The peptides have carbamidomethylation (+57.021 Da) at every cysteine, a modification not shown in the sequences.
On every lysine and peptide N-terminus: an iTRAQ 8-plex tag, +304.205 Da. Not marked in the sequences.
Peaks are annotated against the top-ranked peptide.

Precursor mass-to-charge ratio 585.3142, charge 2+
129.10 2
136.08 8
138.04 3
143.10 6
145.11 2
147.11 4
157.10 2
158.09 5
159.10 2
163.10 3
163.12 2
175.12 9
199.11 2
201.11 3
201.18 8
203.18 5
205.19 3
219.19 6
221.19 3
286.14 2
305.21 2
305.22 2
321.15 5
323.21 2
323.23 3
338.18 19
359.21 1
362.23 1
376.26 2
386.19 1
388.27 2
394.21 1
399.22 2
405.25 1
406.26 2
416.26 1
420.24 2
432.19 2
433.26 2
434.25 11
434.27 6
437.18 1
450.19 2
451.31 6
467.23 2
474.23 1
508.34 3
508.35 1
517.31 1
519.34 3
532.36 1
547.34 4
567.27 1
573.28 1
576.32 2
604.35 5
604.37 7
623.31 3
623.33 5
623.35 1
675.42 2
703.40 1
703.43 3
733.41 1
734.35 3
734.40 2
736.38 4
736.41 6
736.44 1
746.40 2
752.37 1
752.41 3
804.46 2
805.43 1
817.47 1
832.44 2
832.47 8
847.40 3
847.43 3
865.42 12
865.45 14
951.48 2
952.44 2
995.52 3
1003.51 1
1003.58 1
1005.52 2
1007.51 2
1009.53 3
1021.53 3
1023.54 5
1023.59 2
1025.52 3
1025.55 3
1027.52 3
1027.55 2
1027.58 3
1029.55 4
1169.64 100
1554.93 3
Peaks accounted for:
m/z 175.12: y1 +R
m/z 338.18: y2 +Y
m/z 467.23: y3 +E
m/z 623.31: y5 +GV
m/z 736.41: y6 +L
m/z 434.25: b1 +E
m/z 547.34: b2 +L
m/z 604.37: b3 +G
m/z 703.43: b4 +V
m/z 832.47: b5 +E
m/z 995.52: b6 +Y
m/z 158.09: y1-NH3
m/z 321.15: y2-NH3
m/z 406.26: a1
m/z 519.34: a2
m/z 576.32: prec-H2O(2+)
m/z 1169.64: prec
m/z 286.14: internal GVE
m/z 399.22: internal LGVE
m/z 136.08: imm(Y)
Top candidate: ELGVEYR
Conf.: confident, 99%
PTMs: only the fixed ones; Elemental formula: C45[13C]7H84N13[15N]O16; Bonds covered: 6 of 6; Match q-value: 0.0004; Neutral mass: 1168.614 Da

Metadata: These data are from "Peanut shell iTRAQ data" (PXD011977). Origin (species): Arachis hypogaea. Protease used: trypsin. Spectra were acquired on TripleTOF 5600.